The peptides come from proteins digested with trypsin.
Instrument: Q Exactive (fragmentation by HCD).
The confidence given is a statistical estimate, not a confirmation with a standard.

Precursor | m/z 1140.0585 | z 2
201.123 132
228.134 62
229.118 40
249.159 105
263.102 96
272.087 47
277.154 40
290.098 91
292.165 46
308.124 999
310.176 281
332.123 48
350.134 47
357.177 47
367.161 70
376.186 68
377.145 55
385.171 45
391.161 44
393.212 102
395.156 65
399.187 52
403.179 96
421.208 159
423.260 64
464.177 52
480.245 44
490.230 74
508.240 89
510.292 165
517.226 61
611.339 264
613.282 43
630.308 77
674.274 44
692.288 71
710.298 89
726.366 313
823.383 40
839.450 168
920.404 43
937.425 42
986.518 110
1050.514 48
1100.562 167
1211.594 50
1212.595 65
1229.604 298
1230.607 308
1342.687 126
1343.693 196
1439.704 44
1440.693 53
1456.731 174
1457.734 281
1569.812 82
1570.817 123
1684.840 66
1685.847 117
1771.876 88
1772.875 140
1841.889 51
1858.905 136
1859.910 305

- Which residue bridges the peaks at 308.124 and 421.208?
  The spacing of 113.084 matches leucine or isoleucine (L/I), whose residue mass is 113.084.

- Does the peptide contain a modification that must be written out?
  No, none.

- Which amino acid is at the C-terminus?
  Lysine, K.

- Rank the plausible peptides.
  SGYISSDLNIENFIDTSIYK - 99%

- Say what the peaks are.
  201.123 int. IS | 228.134 int. LN | 229.118 int. DL | 249.159 int. YI-CO | 272.087 int. SSD-H2O | 277.154 int. YI | 290.098 int. SSD | 292.165 y2-H2O | 308.124 b3 | 310.176 y2 | 357.177 int. NIE | 376.186 int. FID | 391.161 int. ENF | 393.212 a4 | 403.179 int. ISSD | 421.208 b4 | 423.260 y3 | 480.245 a5 | 490.230 b5-H2O | 508.240 b5 | 510.292 y4 | 611.339 y5 | 692.288 b7-H2O | 710.298 b7 | 726.366 y6 | 823.383 b8 | 839.450 y7 | 920.404 b9-NH3 | 937.425 b9 | 986.518 y8 | 1050.514 b10 | 1100.562 y9 | 1211.594 y10-H2O | 1212.595 y10-H2O iso1 | 1229.604 y10 | 1230.607 y10 iso1 | 1342.687 y11 | 1343.693 y11 iso1 | 1439.704 y12-NH3 | 1456.731 y12 | 1457.734 y12 iso1 | 1569.812 y13 | 1570.817 y13 iso1 | 1684.840 y14 | 1685.847 y14 iso1 | 1771.876 y15 | 1772.875 y15 iso1 | 1841.889 y16-NH3 | 1858.905 y16

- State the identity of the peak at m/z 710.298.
  Peak m/z 710.298 -> b7: the first 7 residues (SGYISSD), charge 1+.

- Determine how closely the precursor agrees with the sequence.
  The theoretical value, m/z 1140.0575, yields a relative error of +0.9 ppm.

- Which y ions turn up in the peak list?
  y2, y3, y4, y5, y6, y7, y8, y9, y10, y11, y12, y13, y14, y15 and y16.

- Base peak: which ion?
  m/z 308.124: b3, the first 3 residues (SGY), charge 1+.